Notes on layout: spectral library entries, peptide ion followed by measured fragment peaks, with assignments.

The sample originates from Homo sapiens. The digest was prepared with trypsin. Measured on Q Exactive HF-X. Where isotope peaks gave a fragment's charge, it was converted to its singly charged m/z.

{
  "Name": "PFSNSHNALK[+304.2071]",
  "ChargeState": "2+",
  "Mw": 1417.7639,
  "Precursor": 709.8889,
  "Mz": [110.072, 162.103, 207.088, 217.134, 225.098, 230.170, 245.129, 252.109, 300.445, 305.214, 332.161, 388.288, 410.178, 429.197, 451.320, 515.225, 533.237, 541.220, 564.405, 635.441, 642.300, 643.302, 646.423, 652.284, 670.295, 701.877, 749.485, 768.313, 784.336, 839.352, 855.373, 856.375, 869.520, 886.543, 952.437, 969.458, 1174.653, 1241.628, 1245.627, 1263.649],
  "y": [476, 146, 114, 458, 178, 259, 247, 119, 168, 123, 196, 82, 86, 78, 999, 75, 73, 60, 733, 662, 110, 135, 104, 94, 170, 85, 789, 60, 165, 72, 85, 118, 75, 239, 91, 94, 141, 67, 108, 187],
  "label": ["imm(H)", "", "int SH-18", "a2", "int SH", "", "b2", "int HN", "", "intact tag", "b3", "", "int SHNA", "", "y1", "b5-18", "b5", "", "y2", "y3", "a6", "", "", "b6-18", "b6", "", "y4", "", "b7", "", "b8", "", "y5-17", "y5", "", "", "y8", "", "", ""]
}
Est. probability: 99%

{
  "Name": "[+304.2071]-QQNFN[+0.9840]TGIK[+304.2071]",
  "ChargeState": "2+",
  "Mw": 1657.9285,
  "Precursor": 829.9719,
  "Mz": [110.072, 175.119, 230.170, 232.177, 233.180, 305.214, 323.224, 388.288, 405.278, 418.298, 433.274, 451.320, 533.336, 561.333, 564.404, 621.426, 647.378, 675.374, 722.474, 794.449, 822.443, 837.501, 840.457, 920.444, 937.471, 984.569, 1038.517, 1095.540, 1098.613, 1136.623, 1180.632, 1208.631, 1226.673, 1440.771, 1480.774, 1483.781, 1497.815, 1498.804, 1501.817, 1504.817],
  "y": [82, 118, 492, 97, 184, 385, 117, 87, 155, 117, 631, 794, 64, 315, 95, 346, 68, 421, 999, 219, 384, 417, 100, 118, 760, 174, 151, 130, 116, 78, 84, 168, 72, 64, 78, 140, 90, 273, 411, 192],
  "label": ["", "", "", "", "", "intact tag", "", "", "a1", "", "b1", "y1", "a2", "b2", "y2", "y3", "a3", "b3", "y4", "a4", "b4", "y5", "", "b5-17", "b5", "y6", "b6", "b7", "y7", "", "a8", "b8", "y8", "", "", "", "", "", "", ""]
}
Est. probability: 99%

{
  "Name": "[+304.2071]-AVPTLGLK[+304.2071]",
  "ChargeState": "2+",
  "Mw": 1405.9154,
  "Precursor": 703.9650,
  "Mz": [110.072, 171.113, 175.119, 199.108, 230.170, 232.177, 233.180, 294.181, 305.214, 348.257, 369.214, 376.252, 388.288, 447.325, 451.320, 454.302, 475.320, 564.405, 578.388, 621.426, 628.405, 673.421, 734.511, 771.475, 772.474, 775.483, 776.489, 777.490, 786.505, 835.557, 843.525, 914.601, 932.611, 956.613, 1031.680, 1102.714, 1186.592, 1246.787, 1250.801, 1406.922],
  "y": [40, 26, 44, 30, 179, 41, 62, 23, 168, 195, 66, 999, 37, 165, 334, 52, 687, 102, 23, 296, 31, 96, 130, 32, 80, 25, 29, 65, 67, 61, 76, 50, 579, 38, 81, 25, 24, 188, 266, 154],
  "label": ["", "int LG", "", "int PT", "", "", "", "", "intact tag", "a1", "int PTLG", "b1", "", "a2", "y1", "", "b2", "y2", "", "y3", "", "b4", "y4", "", "", "", "", "", "b5", "y5", "b6", "y6-18", "y6", "b7", "y7", "", "", "", "", "precursor"]
}
Est. probability: 99%